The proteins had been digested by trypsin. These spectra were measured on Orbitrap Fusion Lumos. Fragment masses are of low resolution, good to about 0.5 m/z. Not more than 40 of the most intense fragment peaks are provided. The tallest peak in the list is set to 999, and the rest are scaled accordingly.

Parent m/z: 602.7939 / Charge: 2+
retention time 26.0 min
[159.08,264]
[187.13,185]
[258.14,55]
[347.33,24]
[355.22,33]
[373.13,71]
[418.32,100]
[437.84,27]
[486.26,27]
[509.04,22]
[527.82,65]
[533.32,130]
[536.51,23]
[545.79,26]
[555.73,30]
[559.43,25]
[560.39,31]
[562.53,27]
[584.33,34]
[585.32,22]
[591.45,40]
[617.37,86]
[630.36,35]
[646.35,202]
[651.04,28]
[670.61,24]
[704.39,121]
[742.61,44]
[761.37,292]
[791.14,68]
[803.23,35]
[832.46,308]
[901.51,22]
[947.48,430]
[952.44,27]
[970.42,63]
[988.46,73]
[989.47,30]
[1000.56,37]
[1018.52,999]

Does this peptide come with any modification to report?
No.

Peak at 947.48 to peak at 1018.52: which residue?
A residue mass of 71.04, that of alanine (A), matches the observed gap of 71.04.

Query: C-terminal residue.
Residue: arginine (R).

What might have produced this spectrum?
- SVADADLDAATR	0.99

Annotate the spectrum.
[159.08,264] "a2"
[187.13,185] "b2"
[258.14,55] "unknown"
[347.33,24] "y3"
[355.22,33] "b4-H2O"
[373.13,71] "b4"
[418.32,100] "y4"
[437.84,27] "unknown"
[486.26,27] "unknown"
[509.04,22] "unknown"
[527.82,65] "unknown"
[533.32,130] "y5"
[536.51,23] "unknown"
[545.79,26] "unknown"
[555.73,30] "unknown"
[559.43,25] "unknown"
[560.39,31] "unknown"
[562.53,27] "unknown"
[584.33,34] "unknown"
[585.32,22] "unknown"
[591.45,40] "unknown"
[617.37,86] "unknown"
[630.36,35] "unknown"
[646.35,202] "y6"
[651.04,28] "unknown"
[670.61,24] "unknown"
[704.39,121] "unknown"
[742.61,44] "unknown"
[761.37,292] "y7"
[791.14,68] "unknown"
[803.23,35] "unknown"
[832.46,308] "y8"
[901.51,22] "a10"
[947.48,430] "y9"
[952.44,27] "unknown"
[970.42,63] "unknown"
[988.46,73] "unknown"
[989.47,30] "unknown"
[1000.56,37] "y10-H2O"
[1018.52,999] "y10"